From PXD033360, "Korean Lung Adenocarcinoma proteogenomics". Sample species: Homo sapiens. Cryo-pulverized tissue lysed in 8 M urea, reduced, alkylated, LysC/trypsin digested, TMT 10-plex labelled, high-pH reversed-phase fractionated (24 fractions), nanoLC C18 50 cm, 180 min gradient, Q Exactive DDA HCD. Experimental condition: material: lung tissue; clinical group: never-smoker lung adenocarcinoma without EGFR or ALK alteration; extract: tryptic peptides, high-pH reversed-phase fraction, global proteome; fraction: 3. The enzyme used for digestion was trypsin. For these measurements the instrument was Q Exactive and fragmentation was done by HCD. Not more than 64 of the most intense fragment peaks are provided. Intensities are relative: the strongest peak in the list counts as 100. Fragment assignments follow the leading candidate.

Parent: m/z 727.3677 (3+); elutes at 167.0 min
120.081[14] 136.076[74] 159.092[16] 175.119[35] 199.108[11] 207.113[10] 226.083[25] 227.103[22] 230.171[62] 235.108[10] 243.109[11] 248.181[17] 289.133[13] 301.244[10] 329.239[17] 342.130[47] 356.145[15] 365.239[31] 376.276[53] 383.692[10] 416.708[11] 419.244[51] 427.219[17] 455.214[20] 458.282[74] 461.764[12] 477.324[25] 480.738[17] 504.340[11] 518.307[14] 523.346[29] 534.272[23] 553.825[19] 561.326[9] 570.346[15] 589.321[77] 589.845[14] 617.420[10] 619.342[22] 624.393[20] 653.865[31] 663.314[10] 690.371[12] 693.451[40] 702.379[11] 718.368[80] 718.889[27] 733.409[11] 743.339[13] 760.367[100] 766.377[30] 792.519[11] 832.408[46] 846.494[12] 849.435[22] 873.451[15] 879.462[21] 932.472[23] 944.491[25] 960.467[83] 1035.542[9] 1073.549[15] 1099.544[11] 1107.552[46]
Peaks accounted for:
y6: 760.37
b6: 960.47
b4: 718.37
b3: 589.32
b2: 458.28
imm. Y: 136.08
cleaved tag: 230.17
y3: 419.24
int PED: 342.13
y9: 1107.55
b5: 832.41
y1: 175.12
y8: 944.49
a6: 932.47
y4: 534.27
int PE: 227.10
int IPED: 455.21
b1: 329.24
y7: 873.45
b7: 1073.55
y6-NH3: 743.34
y2-NH3: 289.13
a4: 690.37
int PE-CO: 199.11
int NQ: 243.11
int YA-CO: 207.11
a1: 301.24
y5: 663.31
int YA: 235.11
a3: 561.33
Best candidate: (tmt)-VEMENQIYAIPEDIMR
P(correct): 99%
Lower-ranked matches: -
PTMs: a TMT 6/10/11-plex tag on the N-terminus
Formula: C92[13C]4H155N22[15N]O30S2
Error: -2.0 ppm
Intensity explained: 61%
Source protein: Hexokinase-2 (HK2, P52789)
Position in protein: 105-120
Measured neutral mass: 2179.081 Da
Residues the ladder does not order: I14-M15